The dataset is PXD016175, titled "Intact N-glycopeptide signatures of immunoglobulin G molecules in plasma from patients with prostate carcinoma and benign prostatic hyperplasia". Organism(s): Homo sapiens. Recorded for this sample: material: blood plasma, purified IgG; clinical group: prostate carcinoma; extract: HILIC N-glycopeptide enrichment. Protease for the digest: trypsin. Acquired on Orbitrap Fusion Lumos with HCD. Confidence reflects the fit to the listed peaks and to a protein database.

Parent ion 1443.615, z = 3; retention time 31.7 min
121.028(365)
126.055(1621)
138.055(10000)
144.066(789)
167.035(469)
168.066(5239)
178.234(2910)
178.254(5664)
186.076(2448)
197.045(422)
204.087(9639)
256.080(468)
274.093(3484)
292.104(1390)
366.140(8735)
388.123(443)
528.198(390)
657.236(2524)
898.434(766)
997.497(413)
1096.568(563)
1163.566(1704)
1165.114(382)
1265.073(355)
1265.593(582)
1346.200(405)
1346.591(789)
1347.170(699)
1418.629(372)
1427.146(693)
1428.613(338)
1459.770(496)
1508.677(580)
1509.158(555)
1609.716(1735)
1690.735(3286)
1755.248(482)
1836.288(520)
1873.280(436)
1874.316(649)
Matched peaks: {"y8": 898.434, "y10 +VV": 1096.568, "y13 +SYI": 1459.770, "y18(2+)": 997.497, "HexNAc fragment oxonium": 138.055, "HexNAc fragment oxonium": 144.066, "HexNAc-2H2O oxonium": 168.066, "HexNAc-H2O oxonium": 186.076, "HexNAc oxonium": 204.087, "NeuAc-H2O oxonium": 274.093, "NeuAc oxonium": 292.104, "HexHexNAc oxonium": 366.140, "Hex2HexNAc oxonium": 528.198, "HexHexNAcNeuAc oxonium": 657.236, "Y1(2+)": 1163.566, "Y4(2+)": 1427.146}
Possible peptides: {"EGYSN[Glycan:HexNAc4Hex5NeuAc2]ISYIVVNHQGISSR at M+1": 0.90}
Mods: an N-glycan of composition HexNAc4Hex5NeuAc2 on N5 | Chemical formula: C176H279N33O92 | Theoretical neutral mass: 4326.8168 Da | Backbone bonds with an ion: 4 of 18 | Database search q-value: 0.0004 | Source protein: Selenoprotein P (SELENOP, P49908) | Location: 79-97 | Organism: Homo sapiens | Observed mass: 4327.823 Da (M+1 peak) | Residues the ladder does not order: G2-I6, S7-I9, N12-R19